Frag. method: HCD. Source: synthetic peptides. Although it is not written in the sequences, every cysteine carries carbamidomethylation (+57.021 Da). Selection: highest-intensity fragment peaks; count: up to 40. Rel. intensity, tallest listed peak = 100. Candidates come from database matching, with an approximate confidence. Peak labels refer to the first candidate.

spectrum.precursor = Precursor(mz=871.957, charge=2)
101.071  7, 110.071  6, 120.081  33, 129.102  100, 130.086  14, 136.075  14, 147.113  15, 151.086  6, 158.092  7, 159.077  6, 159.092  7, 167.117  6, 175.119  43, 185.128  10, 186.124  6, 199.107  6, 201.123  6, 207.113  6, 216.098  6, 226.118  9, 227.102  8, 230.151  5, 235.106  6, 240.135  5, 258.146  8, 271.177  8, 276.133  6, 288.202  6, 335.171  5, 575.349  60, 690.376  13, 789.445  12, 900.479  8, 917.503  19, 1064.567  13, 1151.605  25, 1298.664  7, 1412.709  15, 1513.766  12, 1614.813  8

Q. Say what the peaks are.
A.
ion	m/z
y(1)	175.12
y(2)	288.20
y(5)	575.35
y(6)	690.38
y(7)	789.45
y(8)	917.50
y(9)	1064.57
y(10)	1151.61
y(11)	1298.66
y(13)	1412.71
y(14)	1513.77
y(15)	1614.81
b(2)	230.15
y(1)-NH3	158.09
y(2)-NH3	271.18
y(8)-NH3	900.48
int(TG)	159.08
int(TV)	201.12
int(FS-CO)	207.11
int(TGG)	216.10
int(FS)	235.11
int(FQ)	276.13
Q immonium	101.07
F immonium	120.08

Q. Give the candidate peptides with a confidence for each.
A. KTTGGFSFQVDSTVLR [99%]